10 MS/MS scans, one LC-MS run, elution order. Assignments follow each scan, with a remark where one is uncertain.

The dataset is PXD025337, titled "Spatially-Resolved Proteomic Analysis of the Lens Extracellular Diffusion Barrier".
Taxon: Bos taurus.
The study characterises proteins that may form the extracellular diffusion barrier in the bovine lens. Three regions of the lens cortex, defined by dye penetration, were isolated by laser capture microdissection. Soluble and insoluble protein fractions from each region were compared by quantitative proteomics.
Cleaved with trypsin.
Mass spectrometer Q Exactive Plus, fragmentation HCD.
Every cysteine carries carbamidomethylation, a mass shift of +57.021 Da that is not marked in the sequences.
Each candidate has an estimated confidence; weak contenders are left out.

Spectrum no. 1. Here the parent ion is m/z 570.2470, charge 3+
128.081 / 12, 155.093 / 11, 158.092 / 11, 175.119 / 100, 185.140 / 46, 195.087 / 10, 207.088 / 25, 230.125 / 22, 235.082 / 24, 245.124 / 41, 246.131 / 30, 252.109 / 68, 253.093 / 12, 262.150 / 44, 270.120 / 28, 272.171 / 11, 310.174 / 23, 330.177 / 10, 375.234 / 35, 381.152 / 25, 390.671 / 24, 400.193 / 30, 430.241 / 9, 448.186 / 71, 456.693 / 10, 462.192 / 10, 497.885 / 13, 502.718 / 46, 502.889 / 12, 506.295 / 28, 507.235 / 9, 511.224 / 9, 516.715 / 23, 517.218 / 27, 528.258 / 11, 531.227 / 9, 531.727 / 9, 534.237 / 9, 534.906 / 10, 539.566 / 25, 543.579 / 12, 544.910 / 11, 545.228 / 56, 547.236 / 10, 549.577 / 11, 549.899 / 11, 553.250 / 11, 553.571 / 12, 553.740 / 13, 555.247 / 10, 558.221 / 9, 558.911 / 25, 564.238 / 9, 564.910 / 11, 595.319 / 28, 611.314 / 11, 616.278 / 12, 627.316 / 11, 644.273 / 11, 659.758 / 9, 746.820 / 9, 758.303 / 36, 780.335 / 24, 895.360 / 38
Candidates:
#1 HNERQDDHGY(ph)ISR selected as M+2, probability 85%
Molecular formula: C66H100N25O27P; Calculated mass: 1705.6958 Da; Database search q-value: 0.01; Species: Bos taurus; Precursor neutral mass: 1707.719 Da (M+2 peak)
Interpreted peaks: [(158.092, "y1-NH3"), (175.119, "y1"), (195.087, "int(HG)"), (235.082, "b2-NH3"), (245.124, "y2-NH3"), (252.109, "b2"), (253.093, "int(DH)"), (262.150, "y2"), (375.234, "y3"), (381.152, "b3"), (390.671, "b6^2"), (400.193, "int(NER)"), (448.186, "b7^2"), (516.715, "b8^2"), (517.218, "b8^2 iso1"), (545.228, "b9^2"), (780.335, "b6"), (895.360, "b7")]

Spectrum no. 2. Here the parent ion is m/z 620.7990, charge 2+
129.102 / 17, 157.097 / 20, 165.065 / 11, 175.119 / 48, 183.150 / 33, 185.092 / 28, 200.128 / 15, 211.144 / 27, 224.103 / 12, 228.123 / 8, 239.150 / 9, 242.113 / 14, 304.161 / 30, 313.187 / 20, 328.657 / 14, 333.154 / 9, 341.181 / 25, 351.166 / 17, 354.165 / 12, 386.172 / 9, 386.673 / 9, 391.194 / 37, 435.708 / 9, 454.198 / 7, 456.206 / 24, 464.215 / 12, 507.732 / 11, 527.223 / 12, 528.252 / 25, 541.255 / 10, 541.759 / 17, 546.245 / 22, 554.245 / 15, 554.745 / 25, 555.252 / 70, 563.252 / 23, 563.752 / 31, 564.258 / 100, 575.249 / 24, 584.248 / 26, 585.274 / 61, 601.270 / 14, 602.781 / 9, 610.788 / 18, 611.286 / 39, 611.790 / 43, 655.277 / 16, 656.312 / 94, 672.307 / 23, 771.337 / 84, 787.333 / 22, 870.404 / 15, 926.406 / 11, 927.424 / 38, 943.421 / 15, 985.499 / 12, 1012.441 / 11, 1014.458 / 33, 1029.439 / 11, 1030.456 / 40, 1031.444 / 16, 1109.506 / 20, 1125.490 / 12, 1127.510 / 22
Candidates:
#1 IP(ox)SGVDAGHSER, probability 35%
Precursor neutral mass: 1239.583 Da
Interpreted peaks: [(129.102, "int(GV-CO)"), (157.097, "int(GV)"), (175.119, "y1"), (304.161, "y2"), (328.657, "y6^2"), (386.172, "y7^2"), (391.194, "y3"), (435.708, "y8^2"), (464.215, "y9^2"), (507.732, "y10^2"), (528.252, "y4"), (555.252, "y11-H2O^2"), (564.258, "y11^2"), (585.274, "y5"), (611.790, "parent-H2O^2"), (771.337, "y7"), (870.404, "y8"), (927.424, "y9"), (1014.458, "y10"), (1109.506, "y11-H2O"), (1127.510, "y11")]

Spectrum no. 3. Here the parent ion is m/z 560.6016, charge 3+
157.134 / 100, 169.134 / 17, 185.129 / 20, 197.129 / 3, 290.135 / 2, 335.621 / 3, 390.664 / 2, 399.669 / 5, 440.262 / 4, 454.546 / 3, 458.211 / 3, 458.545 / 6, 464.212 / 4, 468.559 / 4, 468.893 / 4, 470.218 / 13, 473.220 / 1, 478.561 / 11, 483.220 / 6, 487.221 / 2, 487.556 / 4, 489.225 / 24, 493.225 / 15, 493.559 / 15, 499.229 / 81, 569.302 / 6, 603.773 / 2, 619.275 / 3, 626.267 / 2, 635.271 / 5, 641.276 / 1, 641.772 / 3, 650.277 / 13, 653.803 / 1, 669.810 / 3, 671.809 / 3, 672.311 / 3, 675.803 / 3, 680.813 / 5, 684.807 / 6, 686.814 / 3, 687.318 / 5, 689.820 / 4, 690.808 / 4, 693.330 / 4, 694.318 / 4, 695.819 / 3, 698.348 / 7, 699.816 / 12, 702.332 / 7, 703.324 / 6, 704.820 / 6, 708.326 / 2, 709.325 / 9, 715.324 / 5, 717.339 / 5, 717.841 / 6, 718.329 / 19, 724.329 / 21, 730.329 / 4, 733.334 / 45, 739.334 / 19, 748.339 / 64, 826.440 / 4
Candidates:
#1 AIPVSREEKPSSAPSS + a calcium ion in place of two protons (+37.947 Da) (site open), probability 40%
Precursor neutral mass: 1678.783 Da
Interpreted peaks: [(157.134, "a2"), (185.129, "b2"), (290.135, "y3"), (440.262, "int(PVSR)"), (499.229, "y14^3"), (569.302, "int(PVSRE)"), (641.276, "y12-H2O^2"), (641.772, "y12-NH3^2"), (650.277, "y12^2"), (687.318, "b13-NH3^2"), (690.808, "y13-H2O^2"), (699.816, "y13^2"), (739.334, "y14-H2O^2"), (748.339, "y14^2")]

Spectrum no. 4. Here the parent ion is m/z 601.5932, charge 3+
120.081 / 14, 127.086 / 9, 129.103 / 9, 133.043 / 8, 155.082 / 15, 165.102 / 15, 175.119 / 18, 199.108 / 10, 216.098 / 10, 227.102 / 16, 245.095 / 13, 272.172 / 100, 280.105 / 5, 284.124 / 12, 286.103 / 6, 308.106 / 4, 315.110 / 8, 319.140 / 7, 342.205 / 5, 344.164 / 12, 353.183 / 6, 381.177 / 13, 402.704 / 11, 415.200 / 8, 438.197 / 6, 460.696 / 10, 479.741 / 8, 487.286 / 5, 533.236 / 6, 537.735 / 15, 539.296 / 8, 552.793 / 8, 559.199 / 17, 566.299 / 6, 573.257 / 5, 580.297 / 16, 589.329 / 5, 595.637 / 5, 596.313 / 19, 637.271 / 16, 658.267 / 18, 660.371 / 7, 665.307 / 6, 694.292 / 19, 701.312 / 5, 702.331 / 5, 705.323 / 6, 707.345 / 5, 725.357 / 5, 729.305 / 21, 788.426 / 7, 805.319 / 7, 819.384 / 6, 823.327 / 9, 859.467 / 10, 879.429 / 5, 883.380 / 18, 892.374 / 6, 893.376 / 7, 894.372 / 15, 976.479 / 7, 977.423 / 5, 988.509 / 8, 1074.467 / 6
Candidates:
#1 GPCPM(ox)VAPGPEGPST(ph)PR, probability 90%
#2 GPCPM(ox)VAPGPEGPS(ph)TPR, probability 10%
The peaks do not settle the modification site.
Molecular formula: C72H116N21O27PS2; Calculated mass: 1801.7529 Da; Species: Bos taurus; Precursor neutral mass: 1801.758 Da
Interpreted peaks for the leading candidate: [(127.086, "a2"), (133.043, "C(cam) immonium"), (155.082, "b2"), (175.119, "y1"), (199.108, "int(PE-CO)"), (227.102, "int(PE)"), (245.095, "int(PM(ox))"), (272.172, "y2"), (284.124, "int(GPE)"), (315.110, "b3"), (319.140, "y5^2"), (344.164, "int(PM(ox)V)"), (381.177, "int(PGPE)"), (415.200, "int(PM(ox)VA)"), (438.197, "int(PGPEG)"), (460.696, "y8^2"), (537.735, "y10^2"), (539.296, "y5-H3PO4"), (559.199, "b5"), (573.257, "y11^2"), (596.313, "y6-H3PO4"), (637.271, "y5"), (658.267, "b6"), (665.307, "b7-CH4SO"), (694.292, "y6"), (701.312, "a7"), (725.357, "y7-H3PO4"), (729.305, "b7"), (805.319, "y7-H2O"), (819.384, "b9-CH4SO"), (823.327, "y7"), (879.429, "y9-H3PO4"), (883.380, "b9"), (976.479, "y10-H3PO4"), (1074.467, "y10")]

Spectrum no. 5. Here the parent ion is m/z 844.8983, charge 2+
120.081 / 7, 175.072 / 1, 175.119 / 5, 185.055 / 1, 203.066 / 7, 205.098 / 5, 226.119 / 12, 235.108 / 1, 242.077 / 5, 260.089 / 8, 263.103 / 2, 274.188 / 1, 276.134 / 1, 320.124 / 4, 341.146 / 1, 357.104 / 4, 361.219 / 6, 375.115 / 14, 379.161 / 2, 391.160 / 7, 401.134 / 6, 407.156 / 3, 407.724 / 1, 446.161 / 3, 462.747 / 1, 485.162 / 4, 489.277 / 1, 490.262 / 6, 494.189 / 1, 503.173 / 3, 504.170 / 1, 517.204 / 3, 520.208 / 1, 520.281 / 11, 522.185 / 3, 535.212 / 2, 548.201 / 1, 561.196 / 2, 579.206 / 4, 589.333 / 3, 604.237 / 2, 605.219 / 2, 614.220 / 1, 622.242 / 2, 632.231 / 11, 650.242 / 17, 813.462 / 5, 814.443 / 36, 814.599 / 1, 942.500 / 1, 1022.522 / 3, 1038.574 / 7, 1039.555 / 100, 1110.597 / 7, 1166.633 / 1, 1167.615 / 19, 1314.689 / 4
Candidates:
#1 DSGDFGAPQPQVQ(deam)SVR, probability 95%
Molecular formula: C71H109N21O27; Calculated mass: 1687.7802 Da; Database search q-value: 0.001; Species: Bos taurus; Precursor neutral mass: 1687.782 Da
Interpreted peaks: [(120.081, "F immonium"), (175.072, "a2"), (175.119, "y1"), (185.055, "b2-H2O"), (203.066, "b2"), (205.098, "int(FG)"), (226.119, "int(PQ)"), (235.108, "int(DF-CO)"), (242.077, "b3-H2O"), (260.089, "b3"), (263.103, "int(DF)"), (274.188, "y2"), (276.134, "int(FGA)"), (320.124, "int(GDF)"), (357.104, "b4-H2O"), (361.219, "y3"), (375.115, "b4"), (391.160, "int(DFGA)"), (407.156, "int(SGDF)"), (462.747, "y8-H2O^2"), (490.262, "y4"), (494.189, "a5"), (504.170, "b5-H2O"), (520.281, "y9^2"), (522.185, "b5"), (561.196, "b6-H2O"), (579.206, "b6"), (589.333, "y5"), (632.231, "b7-H2O"), (650.242, "b7"), (814.443, "y7"), (942.500, "y8"), (1022.522, "y9-NH3"), (1039.555, "y9"), (1110.597, "y10"), (1167.615, "y11"), (1314.689, "y12")]

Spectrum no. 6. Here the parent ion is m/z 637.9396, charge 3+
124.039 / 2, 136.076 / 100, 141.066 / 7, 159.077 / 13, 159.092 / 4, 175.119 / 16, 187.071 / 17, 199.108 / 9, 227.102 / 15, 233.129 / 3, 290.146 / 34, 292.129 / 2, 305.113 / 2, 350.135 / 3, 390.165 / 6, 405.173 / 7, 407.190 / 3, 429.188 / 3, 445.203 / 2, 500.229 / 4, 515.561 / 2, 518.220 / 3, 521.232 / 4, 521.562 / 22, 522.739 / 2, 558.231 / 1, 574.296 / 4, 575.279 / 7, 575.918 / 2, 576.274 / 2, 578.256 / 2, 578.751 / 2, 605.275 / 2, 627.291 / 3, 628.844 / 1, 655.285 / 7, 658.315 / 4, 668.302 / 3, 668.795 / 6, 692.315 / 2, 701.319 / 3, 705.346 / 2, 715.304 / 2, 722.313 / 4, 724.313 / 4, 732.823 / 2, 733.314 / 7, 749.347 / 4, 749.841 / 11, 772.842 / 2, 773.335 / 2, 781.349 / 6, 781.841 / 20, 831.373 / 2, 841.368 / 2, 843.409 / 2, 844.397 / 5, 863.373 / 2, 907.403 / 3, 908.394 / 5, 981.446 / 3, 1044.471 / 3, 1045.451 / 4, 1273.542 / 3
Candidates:
#1 GEYPEYQHWM(ox)GLN(deam)DR, probability 99%
Molecular formula: C84H114N22O28S; Calculated mass: 1910.7894 Da; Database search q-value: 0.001; Species: Bos taurus; Precursor neutral mass: 1910.797 Da
Interpreted peaks: [(136.076, "Y immonium"), (159.077, "a2"), (159.092, "W immonium"), (175.119, "y1"), (187.071, "b2"), (199.108, "int(PE-CO)"), (227.102, "int(PE)"), (290.146, "y2"), (292.129, "int(YQ)"), (350.135, "b3"), (390.165, "int(EYP)"), (405.173, "y3"), (429.188, "int(YQH)"), (521.562, "y12^3"), (558.231, "int(EYQH)"), (575.279, "y5"), (575.918, "y13^3"), (578.256, "y9-H2O^2"), (578.751, "y9-NH3^2"), (655.285, "int(PEYQH)"), (658.315, "y6-CH4SO"), (668.795, "y10^2"), (701.319, "y11-CH4SO^2"), (722.313, "y6"), (724.313, "y11-H2O^2"), (733.314, "y11^2"), (749.841, "y12-CH4SO^2"), (781.841, "y12^2"), (831.373, "y13-CH4SO^2"), (841.368, "int(PEYQHW)"), (844.397, "y7-CH4SO"), (863.373, "y13^2"), (908.394, "y7"), (1045.451, "y8")]

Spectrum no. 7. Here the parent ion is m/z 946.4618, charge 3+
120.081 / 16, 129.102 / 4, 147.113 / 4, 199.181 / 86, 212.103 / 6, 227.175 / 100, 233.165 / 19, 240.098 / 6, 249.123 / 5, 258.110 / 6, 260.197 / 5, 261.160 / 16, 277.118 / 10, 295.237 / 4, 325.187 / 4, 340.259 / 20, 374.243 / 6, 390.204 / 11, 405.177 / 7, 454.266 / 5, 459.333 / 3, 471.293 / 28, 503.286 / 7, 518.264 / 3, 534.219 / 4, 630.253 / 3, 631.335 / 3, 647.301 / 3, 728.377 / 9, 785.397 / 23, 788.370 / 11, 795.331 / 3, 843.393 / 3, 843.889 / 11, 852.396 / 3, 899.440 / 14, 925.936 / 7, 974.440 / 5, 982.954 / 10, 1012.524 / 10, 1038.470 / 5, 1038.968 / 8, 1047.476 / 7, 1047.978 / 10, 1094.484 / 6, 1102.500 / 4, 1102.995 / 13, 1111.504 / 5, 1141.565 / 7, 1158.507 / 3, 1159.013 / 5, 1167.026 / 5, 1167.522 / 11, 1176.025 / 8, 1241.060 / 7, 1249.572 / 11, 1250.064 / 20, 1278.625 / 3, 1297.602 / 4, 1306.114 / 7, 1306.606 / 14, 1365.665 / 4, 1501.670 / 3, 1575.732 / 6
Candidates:
#1 IIIFEQENFQGH(ox)SHELNGPCPNLK, probability 70%
Precursor neutral mass: 2836.364 Da
Interpreted peaks: [(120.081, "F immonium"), (129.102, "y1-H2O"), (147.113, "y1"), (199.181, "a2"), (212.103, "int(PN)"), (227.175, "b2"), (233.165, "int(IF-CO)"), (240.098, "int(EQ-H2O)"), (249.123, "int(FE-CO)"), (258.110, "int(EQ)"), (260.197, "y2"), (261.160, "int(IF)"), (277.118, "int(FE)"), (325.187, "int(PNL)"), (340.259, "b3"), (374.243, "y3"), (390.204, "int(IFE)"), (405.177, "int(FEQ)"), (454.266, "y4-NH3"), (471.293, "y4"), (503.286, "int(IIFE)"), (518.264, "int(IFEQ)"), (534.219, "int(FEQE)"), (728.377, "y6"), (785.397, "y7"), (788.370, "y14^2"), (843.393, "y15-H2O^2"), (843.889, "y15-NH3^2"), (852.396, "y15^2"), (899.440, "y8"), (925.936, "y16^2"), (974.440, "y17-NH3^2"), (982.954, "y17^2"), (1012.524, "y9"), (1038.470, "y18-H2O^2"), (1038.968, "y18-NH3^2"), (1047.476, "y18^2"), (1047.978, "y18^2 iso1"), (1102.500, "y19-H2O^2"), (1102.995, "y19-NH3^2"), (1111.504, "y19^2"), (1141.565, "y10"), (1167.026, "y20-H2O^2"), (1167.522, "y20-NH3^2"), (1176.025, "y20^2"), (1249.572, "y21^2"), (1250.064, "y21^2 iso1"), (1278.625, "y11"), (1306.114, "y22^2"), (1306.606, "y22^2 iso1"), (1365.665, "y12"), (1575.732, "y14")]

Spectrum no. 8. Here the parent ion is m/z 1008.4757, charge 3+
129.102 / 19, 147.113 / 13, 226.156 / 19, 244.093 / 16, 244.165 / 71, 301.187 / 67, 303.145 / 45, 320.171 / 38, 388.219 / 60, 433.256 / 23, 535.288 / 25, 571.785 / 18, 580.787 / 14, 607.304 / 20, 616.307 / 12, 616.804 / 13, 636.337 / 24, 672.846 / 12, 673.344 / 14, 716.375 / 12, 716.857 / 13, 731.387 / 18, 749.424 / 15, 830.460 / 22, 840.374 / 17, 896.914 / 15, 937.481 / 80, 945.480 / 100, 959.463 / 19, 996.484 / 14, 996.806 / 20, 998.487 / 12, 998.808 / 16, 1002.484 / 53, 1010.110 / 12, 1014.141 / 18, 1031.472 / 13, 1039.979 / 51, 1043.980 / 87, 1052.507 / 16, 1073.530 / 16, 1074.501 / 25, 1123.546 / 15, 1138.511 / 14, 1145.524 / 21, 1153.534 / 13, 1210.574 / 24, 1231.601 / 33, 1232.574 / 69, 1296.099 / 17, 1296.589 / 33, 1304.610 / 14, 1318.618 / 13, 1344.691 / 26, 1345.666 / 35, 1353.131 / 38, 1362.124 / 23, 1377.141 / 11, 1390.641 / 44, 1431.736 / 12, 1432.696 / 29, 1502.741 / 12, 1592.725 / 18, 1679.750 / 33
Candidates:
#1 YRLPSNVDQSALSCSLSADGMLTFSGPK and a sodium ion in place of a proton (+21.982 Da), position not fixed by the fragments, probability 90%
Species: Bos taurus; Precursor neutral mass: 3022.405 Da
Interpreted peaks: [(129.102, "y1-H2O"), (147.113, "y1"), (226.156, "y2-H2O"), (244.093, "int(DQ)"), (244.165, "y2"), (301.187, "y3"), (303.145, "b2-NH3"), (320.171, "b2"), (388.219, "y4"), (433.256, "b3"), (535.288, "y5"), (571.785, "b10-H2O^2"), (580.787, "b10^2"), (607.304, "b11-H2O^2"), (616.307, "b11^2"), (616.804, "b11^2 iso1"), (636.337, "y6"), (672.846, "b12^2"), (673.344, "b12^2 iso1"), (716.375, "b13^2"), (731.387, "b6"), (749.424, "y7"), (830.460, "b7"), (840.374, "y16^2"), (896.914, "y17^2"), (937.481, "y9"), (945.480, "b8"), (1002.484, "parent-H2O^3"), (1031.472, "y20-NH3^2"), (1039.979, "y20^2"), (1043.980, "b19^2"), (1073.530, "b9"), (1074.501, "y10"), (1138.511, "y22-NH3^2"), (1145.524, "y11"), (1231.601, "b11"), (1232.574, "y12"), (1296.099, "y25^2"), (1318.618, "b24^2"), (1344.691, "b12"), (1345.666, "y13"), (1353.131, "b25-H2O^2"), (1362.124, "b25^2"), (1390.641, "b26^2"), (1431.736, "b13"), (1432.696, "y14"), (1592.725, "y15"), (1679.750, "y16")]

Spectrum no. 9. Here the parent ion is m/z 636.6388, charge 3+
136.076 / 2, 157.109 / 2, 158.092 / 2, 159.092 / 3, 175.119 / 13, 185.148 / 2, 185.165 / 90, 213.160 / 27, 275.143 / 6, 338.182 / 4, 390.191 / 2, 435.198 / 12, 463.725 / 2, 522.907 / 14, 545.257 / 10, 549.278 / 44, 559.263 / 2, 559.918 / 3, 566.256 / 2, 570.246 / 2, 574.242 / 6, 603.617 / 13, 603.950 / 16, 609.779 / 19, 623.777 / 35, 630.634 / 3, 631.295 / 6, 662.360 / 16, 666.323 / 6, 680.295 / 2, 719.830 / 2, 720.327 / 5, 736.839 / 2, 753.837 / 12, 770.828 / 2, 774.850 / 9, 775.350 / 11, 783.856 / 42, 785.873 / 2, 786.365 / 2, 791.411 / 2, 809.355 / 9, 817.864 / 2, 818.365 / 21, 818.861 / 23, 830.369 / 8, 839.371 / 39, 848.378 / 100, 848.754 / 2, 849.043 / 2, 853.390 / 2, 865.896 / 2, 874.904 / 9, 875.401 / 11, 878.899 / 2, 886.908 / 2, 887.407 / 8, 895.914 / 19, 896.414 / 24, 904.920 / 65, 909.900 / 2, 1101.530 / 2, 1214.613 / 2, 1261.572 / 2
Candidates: no confident match
Precursor neutral mass: 1906.895 Da

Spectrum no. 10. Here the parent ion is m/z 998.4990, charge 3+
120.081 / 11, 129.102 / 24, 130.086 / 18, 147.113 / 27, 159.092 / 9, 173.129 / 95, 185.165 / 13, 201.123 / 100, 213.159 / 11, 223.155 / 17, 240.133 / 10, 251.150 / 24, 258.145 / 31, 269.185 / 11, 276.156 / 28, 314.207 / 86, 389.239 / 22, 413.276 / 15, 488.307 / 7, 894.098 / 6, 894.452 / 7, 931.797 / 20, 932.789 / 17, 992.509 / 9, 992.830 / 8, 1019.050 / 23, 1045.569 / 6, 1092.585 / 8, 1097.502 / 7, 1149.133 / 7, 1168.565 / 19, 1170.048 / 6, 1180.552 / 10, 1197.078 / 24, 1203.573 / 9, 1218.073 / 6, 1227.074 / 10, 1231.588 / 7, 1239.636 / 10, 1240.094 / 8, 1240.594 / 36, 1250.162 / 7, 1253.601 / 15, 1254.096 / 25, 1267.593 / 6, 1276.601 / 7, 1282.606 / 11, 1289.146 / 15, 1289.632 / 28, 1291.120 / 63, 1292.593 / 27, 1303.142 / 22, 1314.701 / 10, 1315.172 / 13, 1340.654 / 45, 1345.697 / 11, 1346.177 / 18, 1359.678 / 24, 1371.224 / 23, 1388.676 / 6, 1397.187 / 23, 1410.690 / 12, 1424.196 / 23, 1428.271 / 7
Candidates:
#1 SIIVTSGPWVAFEQSNFRGEMFVLEK and a sodium ion in place of a proton (+21.982 Da), position not fixed by the fragments, probability 40%
Precursor neutral mass: 2992.475 Da
Interpreted peaks: [(120.081, "F immonium"), (129.102, "y1-H2O"), (130.086, "y1-NH3"), (147.113, "y1"), (159.092, "W immonium"), (173.129, "a2"), (185.165, "int(IV-CO)"), (201.123, "b2"), (213.159, "int(IV)"), (258.145, "y2-H2O"), (276.156, "y2"), (314.207, "b3"), (389.239, "y3"), (413.276, "b4"), (488.307, "y4"), (894.098, "y23^3"), (931.797, "y24^3"), (992.509, "parent-H2O^3"), (992.830, "parent-NH3^3"), (1168.565, "y19^2"), (1197.078, "y20^2"), (1231.588, "y21-H2O^2"), (1240.594, "y21^2"), (1253.601, "b22^2"), (1254.096, "b22^2 iso1"), (1282.606, "y22-NH3^2"), (1291.120, "y22^2"), (1303.142, "b23^2"), (1340.654, "y23^2"), (1359.678, "b24^2"), (1388.676, "y24-NH3^2"), (1397.187, "y24^2"), (1424.196, "b25^2")]